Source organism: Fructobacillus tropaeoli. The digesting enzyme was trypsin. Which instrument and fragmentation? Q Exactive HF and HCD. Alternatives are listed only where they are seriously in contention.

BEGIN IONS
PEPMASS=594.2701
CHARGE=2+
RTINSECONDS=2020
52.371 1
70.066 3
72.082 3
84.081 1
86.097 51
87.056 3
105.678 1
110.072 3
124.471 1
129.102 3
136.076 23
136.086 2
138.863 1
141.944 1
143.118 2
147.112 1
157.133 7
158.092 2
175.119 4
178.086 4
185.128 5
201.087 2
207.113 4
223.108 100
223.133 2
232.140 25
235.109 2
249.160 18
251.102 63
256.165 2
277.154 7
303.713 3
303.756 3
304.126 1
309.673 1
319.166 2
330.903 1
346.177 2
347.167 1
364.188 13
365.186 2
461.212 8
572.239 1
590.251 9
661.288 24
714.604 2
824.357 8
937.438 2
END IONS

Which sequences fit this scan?
SYLYAENDGR (very high)

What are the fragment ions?
86.097	immonium L/I
87.056	immonium N
136.076	immonium Y
158.092	y1-NH3
175.119	y1
201.087	int. AE
207.113	int. YA-CO
223.108	a2
232.140	y2
235.109	int. YA
249.160	int. YL-CO
251.102	b2
277.154	int. YL
346.177	b3-H2O
347.167	y3
364.188	b3
461.212	y4
572.239	y5-H2O
590.251	y5
661.288	y6
824.357	y7
937.438	y8

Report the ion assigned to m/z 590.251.
m/z 590.251 = y5; the last 5 residues (ENDGR), charge 1+.

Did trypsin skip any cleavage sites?
Missed sites: 0.